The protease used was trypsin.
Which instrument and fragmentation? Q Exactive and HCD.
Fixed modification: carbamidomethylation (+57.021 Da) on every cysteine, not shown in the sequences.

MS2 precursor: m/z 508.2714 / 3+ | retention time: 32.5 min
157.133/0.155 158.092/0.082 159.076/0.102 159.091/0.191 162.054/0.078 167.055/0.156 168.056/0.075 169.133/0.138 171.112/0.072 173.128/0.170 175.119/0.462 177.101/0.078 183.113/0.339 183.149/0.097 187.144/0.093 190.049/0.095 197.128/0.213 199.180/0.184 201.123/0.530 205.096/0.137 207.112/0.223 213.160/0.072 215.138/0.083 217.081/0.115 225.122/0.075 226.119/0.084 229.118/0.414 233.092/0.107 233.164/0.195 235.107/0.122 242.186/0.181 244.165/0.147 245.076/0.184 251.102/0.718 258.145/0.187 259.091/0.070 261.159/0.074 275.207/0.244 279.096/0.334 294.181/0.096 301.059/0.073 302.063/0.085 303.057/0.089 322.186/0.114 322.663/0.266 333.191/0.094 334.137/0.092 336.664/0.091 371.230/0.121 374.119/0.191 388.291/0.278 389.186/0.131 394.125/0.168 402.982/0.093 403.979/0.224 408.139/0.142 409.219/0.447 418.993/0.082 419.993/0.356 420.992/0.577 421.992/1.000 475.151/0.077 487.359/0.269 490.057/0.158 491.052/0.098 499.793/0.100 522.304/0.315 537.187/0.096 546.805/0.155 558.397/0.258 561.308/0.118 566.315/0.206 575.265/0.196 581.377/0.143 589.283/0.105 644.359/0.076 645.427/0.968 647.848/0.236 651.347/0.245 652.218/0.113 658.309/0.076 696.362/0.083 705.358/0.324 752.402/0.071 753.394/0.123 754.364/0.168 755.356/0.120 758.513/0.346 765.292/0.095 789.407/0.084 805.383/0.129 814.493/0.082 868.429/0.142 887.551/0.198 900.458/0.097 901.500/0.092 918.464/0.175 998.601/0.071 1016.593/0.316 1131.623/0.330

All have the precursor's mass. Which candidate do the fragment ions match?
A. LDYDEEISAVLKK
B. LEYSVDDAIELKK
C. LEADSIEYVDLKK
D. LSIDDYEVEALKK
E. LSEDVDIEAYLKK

Selected: A, LDYDEEISAVLKK.

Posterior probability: 99%
Fragment ions: 201.123 is a2; 229.118 is b2; 258.145 is int(SAV); 275.207 is y2; 371.230 is int(ISAV); 374.119 is int(DEE); 388.291 is y3; 394.125 is int(DYD); 408.139 is int(YDE); 487.359 is y4; 499.793 is y9-H2O++; 558.397 is y5; 566.315 is y10++; 645.427 is y6; 647.848 is y11++; 705.358 is y12++; 758.513 is y7; 765.292 is b6; 887.551 is y8; 1016.593 is y9; 1131.623 is y10